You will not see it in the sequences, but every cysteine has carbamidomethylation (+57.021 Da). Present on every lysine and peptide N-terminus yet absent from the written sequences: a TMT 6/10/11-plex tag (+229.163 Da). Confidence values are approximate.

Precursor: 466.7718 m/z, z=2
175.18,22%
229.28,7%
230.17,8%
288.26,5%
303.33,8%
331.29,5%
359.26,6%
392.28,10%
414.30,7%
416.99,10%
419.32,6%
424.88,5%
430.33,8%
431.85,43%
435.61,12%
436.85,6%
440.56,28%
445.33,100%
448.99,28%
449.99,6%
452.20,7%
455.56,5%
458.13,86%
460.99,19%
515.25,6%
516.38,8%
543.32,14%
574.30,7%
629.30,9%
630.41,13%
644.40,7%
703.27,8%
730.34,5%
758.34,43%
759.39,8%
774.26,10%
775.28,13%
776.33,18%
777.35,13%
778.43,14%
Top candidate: EALSGAR
Posterior probability: 90%
Also possible: n/a
Modified residues: only the fixed ones
Molecular formula: C36[13C]4H70N11[15N]O13
Calculated mass: 931.5290 Da
Mass error: +0.1 ppm
Bonds covered: 5 of 6
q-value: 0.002
Protein match: Lysyl oxidase homolog 3 (Loxl3, Q9Z175)
Position in protein: 356-362
Taxon: Mus musculus
Neutral mass: 931.529 Da
Peaks accounted for: 175.18: y1, 303.33: y3, 331.29: a1, 359.26: b1, 430.33: b2, 458.13: parent-H2O++, 543.32: b3, 574.30: y6, 630.41: b4, 758.34: b6, 759.39: b6 iso1

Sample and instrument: The sample under study is from Mus musculus. Peptides were produced with trypsin as the protease. Ion dissociation was performed by CID. MS2 resolution: low (0.5 m/z tolerance).